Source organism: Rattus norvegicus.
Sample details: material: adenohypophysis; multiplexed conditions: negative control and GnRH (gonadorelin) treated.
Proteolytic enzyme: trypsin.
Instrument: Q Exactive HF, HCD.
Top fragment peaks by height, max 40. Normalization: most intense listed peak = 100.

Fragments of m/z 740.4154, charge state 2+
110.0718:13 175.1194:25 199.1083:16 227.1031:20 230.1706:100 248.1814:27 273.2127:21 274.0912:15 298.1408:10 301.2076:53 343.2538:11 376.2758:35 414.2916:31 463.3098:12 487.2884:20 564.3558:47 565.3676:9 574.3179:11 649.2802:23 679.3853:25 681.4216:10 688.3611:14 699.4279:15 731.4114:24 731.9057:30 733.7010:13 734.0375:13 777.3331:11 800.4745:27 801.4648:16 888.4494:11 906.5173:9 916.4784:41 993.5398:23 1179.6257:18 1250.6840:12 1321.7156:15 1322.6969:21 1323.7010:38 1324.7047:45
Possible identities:
  [TMT6plex]-AWSNIDTSK[TMT6plex], probability 0.99
Matched intensity: 52%; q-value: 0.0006; Source protein: Maltose/maltodextrin-binding periplasmic protein (malE, P0AEX9); Taxon: Escherichia coli; Measured neutral mass: 1478.816 Da; Cleavage: one end was not made by the enzyme; Order not shown by the fragments: none
Interpreted peaks: 230.1706 [tag ion] | 273.2127 [a1] | 301.2076 [b1] | 376.2758 [y1] | 463.3098 [y2] | 487.2884 [b2] | 564.3558 [y3] | 574.3179 [b3] | 679.3853 [y4] | 688.3611 [b4] | 731.4114 [precursor-H2O(2+)] | 731.9057 [precursor-NH3(2+)] | 906.5173 [y6] | 916.4784 [b6] | 993.5398 [y7] | 1179.6257 [y8]